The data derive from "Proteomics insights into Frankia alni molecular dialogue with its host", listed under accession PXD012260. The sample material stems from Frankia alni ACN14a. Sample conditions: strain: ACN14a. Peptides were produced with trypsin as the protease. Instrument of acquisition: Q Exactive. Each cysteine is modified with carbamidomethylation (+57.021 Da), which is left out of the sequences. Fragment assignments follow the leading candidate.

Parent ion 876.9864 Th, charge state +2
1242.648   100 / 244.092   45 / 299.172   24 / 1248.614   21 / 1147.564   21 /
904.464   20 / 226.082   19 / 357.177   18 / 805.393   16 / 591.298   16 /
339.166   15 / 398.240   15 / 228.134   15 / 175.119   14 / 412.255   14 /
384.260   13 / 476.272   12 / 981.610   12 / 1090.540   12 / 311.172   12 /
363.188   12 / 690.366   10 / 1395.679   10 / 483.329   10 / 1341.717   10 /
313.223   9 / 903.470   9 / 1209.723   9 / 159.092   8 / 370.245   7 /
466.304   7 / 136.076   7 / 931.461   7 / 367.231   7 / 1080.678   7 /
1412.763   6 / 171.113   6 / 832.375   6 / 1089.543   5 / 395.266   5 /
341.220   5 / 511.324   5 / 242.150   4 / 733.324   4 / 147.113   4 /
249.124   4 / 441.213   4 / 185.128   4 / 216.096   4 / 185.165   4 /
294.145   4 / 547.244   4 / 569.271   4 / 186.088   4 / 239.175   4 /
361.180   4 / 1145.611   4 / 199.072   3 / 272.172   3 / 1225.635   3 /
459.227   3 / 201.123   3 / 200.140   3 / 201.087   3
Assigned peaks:
175.12 y1 +R
361.18 y3 +AD
547.24 y5 +GE
733.32 y6 +W
931.46 y8 +VV
1145.61 y10 +TL
1242.65 y11 +P
1341.72 y12 +V
1412.76 y13 +A
171.11 b2 +LG
228.13 b3 +G
341.22 b4 +L
412.26 b5 +A
511.32 b6 +V
1225.64 y11-NH3
200.14 a3
313.22 a4
384.26 a5
483.33 a6
242.15 GLA internal
299.17 GGLA internal
159.09 Imm-W
Peptide: LGGLAVPTLVVWGEADR, confident, 99%
Elemental formula: C80H129N21O23; Theoretical neutral mass: 1751.9570 Da; Precursor error: +0.7 ppm; Explained intensity: 40%; Bond coverage: 11 of 16; Protein match: Hydrolase (FRAAL0572, Q0RT55); Residues: 189-205; Protein's organism: Frankia alni
Apparently also in the isolation window: ENLFTGWVDVDLSEK [z=2] - y1 147.11, b2 244.09, b3 357.18, y3 363.19, y4 476.27, y5 591.30, y6 690.37, y7 805.39, y8 904.46, y9 1090.54, y10 1147.56, y11 1248.61, y12 1395.68